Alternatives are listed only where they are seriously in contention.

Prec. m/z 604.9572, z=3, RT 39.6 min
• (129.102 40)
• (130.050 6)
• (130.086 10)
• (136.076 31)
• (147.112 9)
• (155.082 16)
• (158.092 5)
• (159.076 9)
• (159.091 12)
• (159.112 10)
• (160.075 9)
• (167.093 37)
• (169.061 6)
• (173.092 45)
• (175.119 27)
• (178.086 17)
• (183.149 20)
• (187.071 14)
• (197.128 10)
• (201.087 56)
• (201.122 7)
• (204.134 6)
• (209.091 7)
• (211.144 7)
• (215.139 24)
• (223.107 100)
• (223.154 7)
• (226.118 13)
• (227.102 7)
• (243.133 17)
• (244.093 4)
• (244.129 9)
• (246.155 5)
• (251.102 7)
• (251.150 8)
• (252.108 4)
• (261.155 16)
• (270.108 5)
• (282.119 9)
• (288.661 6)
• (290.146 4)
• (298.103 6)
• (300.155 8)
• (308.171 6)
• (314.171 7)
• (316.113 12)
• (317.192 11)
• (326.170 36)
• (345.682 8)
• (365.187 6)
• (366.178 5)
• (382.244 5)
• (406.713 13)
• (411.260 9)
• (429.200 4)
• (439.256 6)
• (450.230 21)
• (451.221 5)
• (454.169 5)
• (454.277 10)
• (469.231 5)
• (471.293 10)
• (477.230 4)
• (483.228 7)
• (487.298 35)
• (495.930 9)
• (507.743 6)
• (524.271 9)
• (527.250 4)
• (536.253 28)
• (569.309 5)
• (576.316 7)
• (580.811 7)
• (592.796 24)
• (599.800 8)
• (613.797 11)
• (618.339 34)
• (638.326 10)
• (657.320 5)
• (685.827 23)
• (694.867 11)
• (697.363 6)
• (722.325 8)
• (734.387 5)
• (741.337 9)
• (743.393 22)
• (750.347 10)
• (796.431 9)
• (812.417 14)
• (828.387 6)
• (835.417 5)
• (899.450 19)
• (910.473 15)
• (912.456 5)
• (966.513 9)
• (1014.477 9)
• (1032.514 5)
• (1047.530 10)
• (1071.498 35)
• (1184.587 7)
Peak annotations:
175.119	y1+
246.155	y2+
317.192	y3+
487.298	y5+
618.339	y6+
812.417	y7+
406.713	y7++
899.450	y8+
450.230	y8++
1014.477	y9+
507.743	y9++
1071.498	y10+
536.253	y10++
1184.587	y11+
592.796	y11++
657.320	y12++
685.827	y13++
750.347	y14++
201.087	b2+
314.171	b3+
158.092	y1-NH3+
527.250	y10-H2O++
741.337	y14-H2O++
173.092	a2+
298.103	int. EGE-H2O
300.155	int. IEG
316.113	int. EGE
429.200	int. EIEG
454.169	int. GDSH[Carbamidomethyl]
Sequence: AEIEGEIGDSH[Carbamidomethyl]MGLAAR - good
Mods: carbamidomethylation on H11
Chemical formula: C74H121N23O28S
Error: +1.4 ppm
Intensity explained: 37%
Protein: Protein RecA (recA, P0A7G8)
Position in protein: 154-170
Observed mass: 1811.850 Da
Stretches of unproven order: A1-E2, G13-L14

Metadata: Sample organism: Escherichia coli. Proteolysis was carried out with trypsin. Recorded with HCD fragmentation (instrument: Q Exactive).